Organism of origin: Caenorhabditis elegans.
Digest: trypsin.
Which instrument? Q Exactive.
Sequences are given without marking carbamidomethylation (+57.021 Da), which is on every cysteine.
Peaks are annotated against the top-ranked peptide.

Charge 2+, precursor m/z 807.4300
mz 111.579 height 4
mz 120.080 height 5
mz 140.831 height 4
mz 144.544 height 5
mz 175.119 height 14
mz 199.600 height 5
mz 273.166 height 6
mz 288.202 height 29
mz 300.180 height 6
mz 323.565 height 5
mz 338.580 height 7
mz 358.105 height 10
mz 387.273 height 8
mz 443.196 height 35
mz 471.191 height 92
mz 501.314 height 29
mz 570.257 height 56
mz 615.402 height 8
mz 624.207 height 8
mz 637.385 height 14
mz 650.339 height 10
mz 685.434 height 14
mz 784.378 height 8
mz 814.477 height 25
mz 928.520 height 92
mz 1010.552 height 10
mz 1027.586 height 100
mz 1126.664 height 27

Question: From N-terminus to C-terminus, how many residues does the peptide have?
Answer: 14 residues in total.

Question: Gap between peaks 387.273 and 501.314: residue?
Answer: Gap of 114.041 observed, consistent with residue mass 114.043 for asparagine (N).

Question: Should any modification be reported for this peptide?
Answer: No, none to report.

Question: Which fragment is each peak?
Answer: {"175.119": "y1 +R", "288.202": "y2 +I", "387.273": "y3 +V", "501.314": "y4 +N", "685.434": "y6 +LA", "814.477": "y7 +E", "928.520": "y8 +N", "1027.586": "y9 +V", "1126.664": "y10 +V", "1010.552": "y9-NH3"}

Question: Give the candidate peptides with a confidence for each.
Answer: CVDLVVNELANVIR, probability 90%

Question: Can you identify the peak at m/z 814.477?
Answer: The peak at m/z 814.477 belongs to y7, i.e. the last 7 residues (ELANVIR), charge 1+.

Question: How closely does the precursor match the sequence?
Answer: That is an error of -9.4 ppm, since the calculated m/z is 807.4376.